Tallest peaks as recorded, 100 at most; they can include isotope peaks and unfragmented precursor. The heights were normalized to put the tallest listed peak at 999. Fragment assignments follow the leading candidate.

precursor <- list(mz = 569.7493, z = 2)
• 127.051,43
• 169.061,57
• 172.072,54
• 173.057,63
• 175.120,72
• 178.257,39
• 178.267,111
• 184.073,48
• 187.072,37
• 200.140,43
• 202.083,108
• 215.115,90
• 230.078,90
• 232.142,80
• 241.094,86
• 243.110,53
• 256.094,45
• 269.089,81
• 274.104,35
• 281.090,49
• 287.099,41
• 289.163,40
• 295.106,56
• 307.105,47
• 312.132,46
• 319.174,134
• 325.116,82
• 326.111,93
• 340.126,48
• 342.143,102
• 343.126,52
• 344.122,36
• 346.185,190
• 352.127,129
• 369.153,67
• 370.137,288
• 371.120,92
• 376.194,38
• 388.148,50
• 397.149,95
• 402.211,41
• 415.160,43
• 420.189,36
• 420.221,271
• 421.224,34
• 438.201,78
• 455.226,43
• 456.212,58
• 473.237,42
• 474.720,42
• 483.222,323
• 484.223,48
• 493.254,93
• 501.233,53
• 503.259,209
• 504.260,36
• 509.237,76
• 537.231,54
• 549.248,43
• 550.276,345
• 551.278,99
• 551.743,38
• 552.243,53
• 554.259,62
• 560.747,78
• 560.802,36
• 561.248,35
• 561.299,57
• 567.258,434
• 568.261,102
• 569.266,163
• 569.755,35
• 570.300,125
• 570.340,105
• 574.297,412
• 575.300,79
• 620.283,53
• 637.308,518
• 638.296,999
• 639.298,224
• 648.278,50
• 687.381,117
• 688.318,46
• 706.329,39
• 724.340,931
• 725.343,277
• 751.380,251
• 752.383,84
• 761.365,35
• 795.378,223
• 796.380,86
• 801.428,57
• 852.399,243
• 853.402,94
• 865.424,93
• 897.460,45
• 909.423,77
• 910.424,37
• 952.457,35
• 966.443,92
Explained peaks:
y1 +R	175.120
y2 +G	232.142
y3 +G	289.163
y4 +G	346.185
y5 +F	493.254
y6 +G	550.276
y7 +S	637.308
y8 +S	724.340
y9 +A	795.378
y10 +G	852.399
y11 +G	909.423
y12 +G	966.443
b2 +GD	173.057
b3 +G	230.078
b4 +G	287.099
b5 +G	344.122
b6 +A	415.160
y2-NH3	215.115
y7-NH3	620.283
y8-H2O	706.329
y12-H2O 2+	474.720
b4-H2O	269.089
b5-H2O	326.111
b6-H2O	397.149
a3	202.083
parent-H2O 2+	560.747
internal GGG	172.072
internal GGGA	243.110
y6 13C	551.278
parent-H2O 2+ 13C	561.248
y8 13C	725.343
y9 13C	796.380
y10 13C	853.402
y11 13C	910.424
Putative IDs:
1) GDGGGASSGFGGGR, 99%
Modifications: none; Molecular formula: C44H67N17O19; Mass error: +3.6 ppm; Share of listed intensity explained: 40%; Protein: Single-stranded DNA-binding protein (ssb, Q2K8E4); Species: Rhizobium etli

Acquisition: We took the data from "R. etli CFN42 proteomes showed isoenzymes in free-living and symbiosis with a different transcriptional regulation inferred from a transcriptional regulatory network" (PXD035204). Biological source: Rhizobium etli CFN 42. The sample: strain: CFN42; material: bacteroids from root nodules; setting: symbiosis with Phaseolus vulgaris; time: 18 days post-inoculation. Proteolytic enzyme: trypsin. Instrument used: LTQ. Fragmentation used: HCD.